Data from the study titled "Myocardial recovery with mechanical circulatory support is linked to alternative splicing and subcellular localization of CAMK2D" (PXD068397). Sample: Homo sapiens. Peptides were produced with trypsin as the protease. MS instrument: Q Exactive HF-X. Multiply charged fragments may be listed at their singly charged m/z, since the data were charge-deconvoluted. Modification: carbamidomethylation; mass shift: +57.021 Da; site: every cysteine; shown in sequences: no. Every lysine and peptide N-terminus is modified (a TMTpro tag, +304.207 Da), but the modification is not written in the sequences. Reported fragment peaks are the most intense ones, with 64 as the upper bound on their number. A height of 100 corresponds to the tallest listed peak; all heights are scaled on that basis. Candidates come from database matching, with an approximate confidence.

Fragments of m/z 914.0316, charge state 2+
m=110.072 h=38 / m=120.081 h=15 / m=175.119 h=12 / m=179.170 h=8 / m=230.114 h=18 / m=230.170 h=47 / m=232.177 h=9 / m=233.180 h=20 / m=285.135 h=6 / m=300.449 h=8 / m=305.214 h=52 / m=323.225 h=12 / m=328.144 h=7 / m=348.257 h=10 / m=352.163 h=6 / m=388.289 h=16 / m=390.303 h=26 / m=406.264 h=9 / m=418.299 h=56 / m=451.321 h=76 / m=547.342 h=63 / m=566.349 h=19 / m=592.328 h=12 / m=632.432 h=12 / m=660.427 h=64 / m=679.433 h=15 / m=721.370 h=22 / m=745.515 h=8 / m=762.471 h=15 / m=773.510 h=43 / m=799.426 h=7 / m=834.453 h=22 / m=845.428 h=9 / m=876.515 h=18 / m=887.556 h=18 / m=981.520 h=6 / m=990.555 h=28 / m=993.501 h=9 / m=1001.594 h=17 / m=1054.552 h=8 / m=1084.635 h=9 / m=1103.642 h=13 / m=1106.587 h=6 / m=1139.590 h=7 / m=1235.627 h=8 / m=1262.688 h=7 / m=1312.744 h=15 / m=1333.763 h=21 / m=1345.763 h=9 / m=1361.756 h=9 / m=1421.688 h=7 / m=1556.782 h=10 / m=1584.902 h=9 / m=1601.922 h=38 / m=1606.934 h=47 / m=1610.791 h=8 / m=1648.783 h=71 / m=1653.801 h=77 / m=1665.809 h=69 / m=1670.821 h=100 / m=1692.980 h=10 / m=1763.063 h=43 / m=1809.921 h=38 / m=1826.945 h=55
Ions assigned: y1 (451.321), y2 (566.349), y3 (679.433), y6 (1054.552), b1 (418.299), b2 (547.342), b3 (660.427), b4 (773.510), b5 (887.556), b6 (1001.594), y4-CH4SO (762.471), y5-CH4SO (876.515), y6-CH4SO (990.555), y7-CH4SO (1103.642), y9-CH4SO (1345.763), b7-CH4SO (1084.635), b9-CH4SO (1312.744), a1 (390.303), a3 (632.432), a4 (745.515), whole tag (305.214)
Call: IQ[Deamidated]LINNM[Oxidation]LDK 99%
PTMs: deamidation on Q2 and oxidation on M7 | Molecular formula: C68[13C]14H141N15[15N]4O24S | Share of listed intensity explained: 38% | Bonds covered: 9 of 9 | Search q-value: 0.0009 | Organism: Homo sapiens | Precursor neutral mass: 1826.049 Da | Order taken from the database: none